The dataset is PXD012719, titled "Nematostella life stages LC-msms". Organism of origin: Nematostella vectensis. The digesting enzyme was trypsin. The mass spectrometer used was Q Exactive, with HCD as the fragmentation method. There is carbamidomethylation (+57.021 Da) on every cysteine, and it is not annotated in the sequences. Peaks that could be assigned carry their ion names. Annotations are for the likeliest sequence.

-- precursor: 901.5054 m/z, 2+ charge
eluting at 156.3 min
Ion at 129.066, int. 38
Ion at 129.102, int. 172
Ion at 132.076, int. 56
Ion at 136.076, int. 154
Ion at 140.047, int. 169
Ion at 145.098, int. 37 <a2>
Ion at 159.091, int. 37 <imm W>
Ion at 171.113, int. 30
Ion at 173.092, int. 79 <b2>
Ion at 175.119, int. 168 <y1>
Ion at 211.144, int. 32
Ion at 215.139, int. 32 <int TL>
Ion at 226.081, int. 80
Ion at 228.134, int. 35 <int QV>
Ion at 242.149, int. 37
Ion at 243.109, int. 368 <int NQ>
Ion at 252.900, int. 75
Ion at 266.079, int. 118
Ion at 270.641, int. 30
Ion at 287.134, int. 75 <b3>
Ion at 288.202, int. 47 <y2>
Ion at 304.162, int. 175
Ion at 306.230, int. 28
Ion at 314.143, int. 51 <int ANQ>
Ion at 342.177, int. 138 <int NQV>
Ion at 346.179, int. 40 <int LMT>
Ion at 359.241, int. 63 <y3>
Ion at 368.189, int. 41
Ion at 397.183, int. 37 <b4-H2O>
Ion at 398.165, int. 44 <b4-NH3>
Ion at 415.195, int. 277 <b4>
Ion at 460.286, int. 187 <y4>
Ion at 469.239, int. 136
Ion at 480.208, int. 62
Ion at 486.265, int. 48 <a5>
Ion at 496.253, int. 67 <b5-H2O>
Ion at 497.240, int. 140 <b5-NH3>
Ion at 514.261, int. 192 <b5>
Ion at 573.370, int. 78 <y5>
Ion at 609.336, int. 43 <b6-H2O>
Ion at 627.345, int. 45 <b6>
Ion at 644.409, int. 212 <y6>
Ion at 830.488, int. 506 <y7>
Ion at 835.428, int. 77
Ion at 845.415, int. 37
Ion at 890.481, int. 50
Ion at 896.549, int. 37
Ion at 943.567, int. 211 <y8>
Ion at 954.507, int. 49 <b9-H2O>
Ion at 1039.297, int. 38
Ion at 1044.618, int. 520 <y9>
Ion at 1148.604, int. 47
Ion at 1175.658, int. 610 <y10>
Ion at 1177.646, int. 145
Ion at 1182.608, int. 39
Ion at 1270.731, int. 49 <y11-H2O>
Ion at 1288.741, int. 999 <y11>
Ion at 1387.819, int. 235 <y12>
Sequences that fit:
#1 TANQVLMTLWALTALR, probability 99%
Molecular formula: C81H136N22O22S | Calculated monoisotopic mass: 1800.9920 Da | Error: +2.3 ppm | Explained intensity: 75% | Backbone bonds with an ion: 14 of 15 | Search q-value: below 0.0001 | Protein: Uncharacterized protein (NEMVEDRAFT_v1g50978, A7S9K2) | Location: 456-471 | Taxon: Nematostella vectensis